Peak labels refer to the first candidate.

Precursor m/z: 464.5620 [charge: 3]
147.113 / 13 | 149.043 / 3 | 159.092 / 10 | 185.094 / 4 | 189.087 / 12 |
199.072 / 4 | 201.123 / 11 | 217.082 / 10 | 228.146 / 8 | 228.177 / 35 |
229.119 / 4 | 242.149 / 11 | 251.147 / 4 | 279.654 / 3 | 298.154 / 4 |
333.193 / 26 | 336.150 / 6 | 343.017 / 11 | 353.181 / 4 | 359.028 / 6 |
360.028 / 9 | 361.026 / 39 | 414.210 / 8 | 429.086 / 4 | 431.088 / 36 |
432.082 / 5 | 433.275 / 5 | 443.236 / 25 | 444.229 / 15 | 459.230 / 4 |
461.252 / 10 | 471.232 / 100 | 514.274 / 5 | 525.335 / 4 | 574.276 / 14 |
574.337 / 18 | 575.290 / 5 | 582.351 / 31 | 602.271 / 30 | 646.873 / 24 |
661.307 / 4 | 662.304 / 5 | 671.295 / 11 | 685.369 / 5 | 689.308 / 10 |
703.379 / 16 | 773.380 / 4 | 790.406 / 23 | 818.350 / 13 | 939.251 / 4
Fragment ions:
y1 +K: 147.11
y2 +W: 333.19
y3 +Q: 461.25
y4 +L: 574.34
y5 +E: 703.38
y6 +S: 790.41
b4: 414.21
b5 +G: 471.23
b6 +M: 602.27
b7 +S: 689.31
b8 +E: 818.35
y3-17: 444.23
y5-18: 685.37
y6-17: 773.38
b7-18: 671.30
b7-18^2: 336.15
a5: 443.24
a6: 574.28
a7: 661.31
int SE-28: 189.09
int SE-18: 199.07
int SE: 217.08
int LQ: 242.15
Imm-W: 159.09
Peptide candidates:
- REAGGMSELQWK (confidence 99%)
Modified residues: none; Mass error: -1.6 ppm; Intensity explained: 59%; Backbone bonds with an ion: 8 of 11; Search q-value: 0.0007; Protein: Matrix metallopeptidase 7 (MMP7, A0A9L0T9Q1); Position in protein: 22-33; Protein's organism: Equus caballus; Observed mass: 1390.664 Da

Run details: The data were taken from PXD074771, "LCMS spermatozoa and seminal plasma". The specimen is from Equus caballus. Ejaculates separated into seminal plasma and sperm pellet; proteins digested and analysed by Vanquish nanoLC with Orbitrap Exploris 240 in DDA mode; Sequest HT search against horse UniProt proteome, 1% FDR. Experimental condition: material: spermatozoa (semen pellet). Protease: trypsin. Precursor fragmentation: HCD.